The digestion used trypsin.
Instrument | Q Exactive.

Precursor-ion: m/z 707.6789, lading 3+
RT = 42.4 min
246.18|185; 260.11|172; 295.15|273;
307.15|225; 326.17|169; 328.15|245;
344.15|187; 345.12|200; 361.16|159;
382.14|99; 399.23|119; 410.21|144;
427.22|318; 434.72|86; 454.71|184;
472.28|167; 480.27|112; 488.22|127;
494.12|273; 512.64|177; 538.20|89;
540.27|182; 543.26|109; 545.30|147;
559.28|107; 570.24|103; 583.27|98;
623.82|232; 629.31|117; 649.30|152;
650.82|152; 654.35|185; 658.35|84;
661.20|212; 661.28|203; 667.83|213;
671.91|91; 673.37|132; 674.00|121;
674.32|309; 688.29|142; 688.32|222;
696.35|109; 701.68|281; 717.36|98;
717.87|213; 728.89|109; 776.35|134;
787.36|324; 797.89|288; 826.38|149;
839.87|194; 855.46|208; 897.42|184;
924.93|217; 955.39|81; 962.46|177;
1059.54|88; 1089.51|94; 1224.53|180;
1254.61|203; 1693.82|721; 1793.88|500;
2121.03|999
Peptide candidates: {"TPEVTC[Carbamidomethyl]VVVD[Dehydrated]VSHEDPEVK": "very low, 10%", "TPEVTC[Carbamidomethyl]VVVDVSHED[Dehydrated]PEVK": "very low, 10%", "TPEVTC[Carbamidomethyl]VVVDVSHE[Dehydrated]DPEVK": "very low, 5%", "TPEVTC[Carbamidomethyl]VVVDVS[Dehydrated]HEDPEVK": "very low, 5%"}
Too few site-determining ions to place the modification firmly.
Observed mass: 2120.015 Da
Interpreted peaks, taking the likeliest candidate: 246.18 [y2] | 328.15 [b3] | 427.22 [b4] | 472.28 [y4] | 667.83 [y12++] | 674.00 [y18+++] | 688.29 [b6] | 701.68 [precursor-H2O+++] | 717.36 [y13++] | 787.36 [b7] | 897.42 [y16++] | 1793.88 [y16]